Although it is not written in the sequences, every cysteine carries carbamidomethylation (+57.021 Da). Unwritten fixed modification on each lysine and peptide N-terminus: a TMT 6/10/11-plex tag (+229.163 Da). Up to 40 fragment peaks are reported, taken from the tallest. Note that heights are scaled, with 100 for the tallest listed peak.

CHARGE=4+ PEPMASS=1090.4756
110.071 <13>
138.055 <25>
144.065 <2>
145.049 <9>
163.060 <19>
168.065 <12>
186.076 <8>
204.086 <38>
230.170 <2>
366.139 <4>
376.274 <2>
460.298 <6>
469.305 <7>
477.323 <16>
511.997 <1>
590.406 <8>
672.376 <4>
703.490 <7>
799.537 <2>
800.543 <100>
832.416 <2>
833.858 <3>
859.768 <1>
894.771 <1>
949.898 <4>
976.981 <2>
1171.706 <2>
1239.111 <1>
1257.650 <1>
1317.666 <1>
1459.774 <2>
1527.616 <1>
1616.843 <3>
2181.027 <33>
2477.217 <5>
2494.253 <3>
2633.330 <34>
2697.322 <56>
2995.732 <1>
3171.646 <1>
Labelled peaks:
m/z 110.071: imm(H)
m/z 138.055: HexNAc fragment
m/z 144.065: HexNAc fragment
m/z 168.065: HexNAc-2H2O
m/z 186.076: HexNAc-H2O
m/z 204.086: HexNAc
m/z 230.170: intact tag
m/z 366.139: HexHexNAc
m/z 376.274: y1
m/z 460.298: y2-NH3
m/z 469.305: y6++
m/z 477.323: y2
m/z 590.406: y3
m/z 672.376: y10++
m/z 703.490: y4
m/z 800.543: y5
m/z 1171.706: y8
m/z 1616.843: y13
m/z 2494.253: Y0
m/z 2697.322: Y1
Suggested sequence: CNM[Oxidation]IN[Glycan:HexNAc2Hex9]GTDGDSFHPLITK 0.90
Modifications: oxidation on M3 and an N-glycan of composition HexNAc2Hex9 on N5
Formula: C171[13C]8H290N28[15N]2O89S2
Precursor mass error: -0.1 ppm
Backbone bonds with an ion: 9 of 17
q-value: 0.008
Protein: Lysosome membrane protein 2 (SCARB2, Q14108)
Precursor neutral mass: 4357.873 Da
Residues whose order the peaks leave open: C1-N5, G6-D8, G9-D10, S11-F12

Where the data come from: The sample comes from Homo sapiens. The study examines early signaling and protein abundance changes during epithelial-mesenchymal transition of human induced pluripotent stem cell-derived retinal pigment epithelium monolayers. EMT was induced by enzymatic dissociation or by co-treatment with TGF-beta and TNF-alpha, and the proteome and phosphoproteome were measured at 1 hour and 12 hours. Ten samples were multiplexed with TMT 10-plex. Conditions of this sample: strain: hiPSC-derived retinal pigment epithelium (from IMR-90 fibroblast iPSCs); material: cells. Proteolysis: trypsin. Recorded on Q Exactive. These are deconvoluted peaks, so an ion of higher charge, the precursor included, can appear at its 1+ m/z.